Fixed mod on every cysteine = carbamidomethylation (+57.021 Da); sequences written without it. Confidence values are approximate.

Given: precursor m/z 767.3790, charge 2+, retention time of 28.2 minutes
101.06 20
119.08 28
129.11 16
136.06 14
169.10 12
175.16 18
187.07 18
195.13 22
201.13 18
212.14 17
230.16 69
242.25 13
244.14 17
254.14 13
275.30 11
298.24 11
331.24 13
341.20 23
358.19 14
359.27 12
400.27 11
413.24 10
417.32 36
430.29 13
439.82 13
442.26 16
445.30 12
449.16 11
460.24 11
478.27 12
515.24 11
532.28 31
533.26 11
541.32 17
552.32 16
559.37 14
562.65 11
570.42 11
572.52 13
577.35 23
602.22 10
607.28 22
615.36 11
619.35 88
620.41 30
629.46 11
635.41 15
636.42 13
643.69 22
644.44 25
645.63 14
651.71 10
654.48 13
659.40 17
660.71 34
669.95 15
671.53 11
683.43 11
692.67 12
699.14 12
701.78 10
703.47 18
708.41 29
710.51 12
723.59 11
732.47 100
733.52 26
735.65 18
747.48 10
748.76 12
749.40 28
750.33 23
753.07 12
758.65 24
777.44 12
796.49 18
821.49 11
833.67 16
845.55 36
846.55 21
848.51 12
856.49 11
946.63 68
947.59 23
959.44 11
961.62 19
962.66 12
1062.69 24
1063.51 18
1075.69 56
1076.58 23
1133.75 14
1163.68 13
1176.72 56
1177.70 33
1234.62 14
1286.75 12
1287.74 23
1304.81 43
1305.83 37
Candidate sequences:
1. TQQTETLLSDQNR, very strong
Molecular formula: C61H104N20O26 | Monoisotopic mass: 1532.7431 Da | Bond coverage: 10 of 12 | Protein match: Nucleoporin Nup54 alpha-helical domain-containing protein (TGME49_248500, A0A125YJ23) | Position in protein: 85-97 | Organism: Toxoplasma gondii
Identified fragments:
y1 175.16
b2-18 212.14
b2 230.16
b3-17 341.20
b3 358.19
y3-17 400.27
y3 417.32
b4-17 442.26
y4 532.28
y4 isotope 533.26
b5-18 570.42
y5 619.35
y5 isotope 620.41
y6 732.47
y6 isotope 733.52
precursor-18^2+ 758.65
y7 845.55
y7 isotope 846.55
y8 946.63
y8 isotope 947.59
y9 1075.69
y9 isotope 1076.58
y10 1176.72
y10 isotope 1177.70
y11-18 1286.75
y11-17 1287.74
y11 1304.81
y11 isotope 1305.83

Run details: Sample origin: Toxoplasma gondii. The sample was digested using trypsin. The mass spectrometer was Orbitrap Eclipse. MS2 resolution: low (0.5 m/z tolerance).